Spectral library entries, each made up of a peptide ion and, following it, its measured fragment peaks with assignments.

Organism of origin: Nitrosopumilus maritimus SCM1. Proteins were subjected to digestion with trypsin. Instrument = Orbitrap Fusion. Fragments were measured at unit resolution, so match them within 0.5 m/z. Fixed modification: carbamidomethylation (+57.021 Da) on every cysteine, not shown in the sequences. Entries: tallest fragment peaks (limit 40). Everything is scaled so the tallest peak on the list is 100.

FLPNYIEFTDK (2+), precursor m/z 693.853
120.1 54
129.1 18 y1-H2O
171.1 17
199.1 30
212.1 37
233.2 75 a2
261.2 19 b2
300.2 17
363.2 15 y3
375.2 29
385.2 14
510.3 18 y4
534.3 15
563.8 100 y9 2+
564.3 78
599.4 13
639.4 36 y5
668.3 15
680.4 20
752.4 31 y6
753.4 14 y6 13C
827.5 57
828.4 27
835.0 47
835.5 40
835.9 17
891.5 26
892.1 27
915.5 55 y7
916.4 27 y7 13C
940.5 47
941.1 24
941.6 51
942.1 15
1029.6 40 y8
1030.6 22 y8 13C
1087.6 33
1088.5 15
1126.6 88 y9
1127.6 54 y9 13C
Match confidence: secure

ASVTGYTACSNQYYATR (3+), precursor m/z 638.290
159.1 50 b2
175.1 23 y1
187.1 57
201.2 17
215.1 17
240.1 42 b3-H2O
276.2 24 y2
304.2 22
341.1 17 b4-H2O or b7 2+
347.2 63 y3
359.2 32 b4
375.1 26
376.2 19
393.2 21
510.3 98 y4
511.3 24 y4 13C
559.3 18
604.3 23
673.4 100 y5
674.4 37 y5 13C
721.4 22
784.4 17
799.9 20
801.4 47 y6
818.5 18
915.5 31 y7
916.5 20 y7 13C
933.5 22
985.5 24 y8-NH3
990.5 75
991.5 30
1002.5 51 y8
1003.5 35 y8 13C
1089.6 35
1090.6 19
1162.5 36 y9
1163.6 23 y9 13C
1164.6 19
1176.6 23
1233.6 22 y10
Match confidence: secure

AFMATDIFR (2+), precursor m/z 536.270
104.1 18 imm(M)
120.1 48 imm(F)
121.0 2
129.1 4
130.1 3
175.1 18 y1
185.1 3
191.1 84 a2
192.2 7
203.1 11
219.1 57 b2
220.1 7
234.1 2
251.2 11
262.2 2
279.1 3
305.2 11 y2-NH3
306.2 2
322.2 7
350.1 11 b3
401.2 3
418.3 9 y3-NH3 or y7-H2O 2+
418.7 4
421.3 3 b4
435.3 22 y3
436.3 6 y3 13C
524.4 2
550.3 14 y4
551.3 4 y4 13C
648.4 2
651.4 52 y5
652.3 19 y5 13C
704.4 8 y6-H2O
705.3 4
722.4 92 y6
723.4 35 y6 13C
835.5 6 y7-H2O
836.5 4
853.5 100 y7
854.5 44 y7 13C
Match confidence: secure

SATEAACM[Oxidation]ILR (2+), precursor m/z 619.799
129.1 10
131.1 22 a2
136.1 15
159.1 33 b2
175.1 26 y1
187.1 13
201.1 12
203.2 25
213.1 17
228.1 12
231.1 25
242.1 16 b3-H2O
260.1 15 b3
284.1 10
288.2 18 y2
302.2 12
371.2 17 b4-H2O
401.3 9 y3
442.2 12 b5-H2O
531.8 11 y9-H2O 2+
548.4 15 y4
611.3 11
644.4 15
708.4 31 y5
709.4 12 y5 13C
715.5 24
779.5 69 y6
780.5 24 y6 13C
786.5 40
787.5 19
850.5 100 y7
851.5 36 y7 13C
911.6 10
915.6 17
916.5 17
979.6 33 y8
980.5 20 y8 13C
1051.5 9
1080.6 13 y9
1081.6 16
Match confidence: secure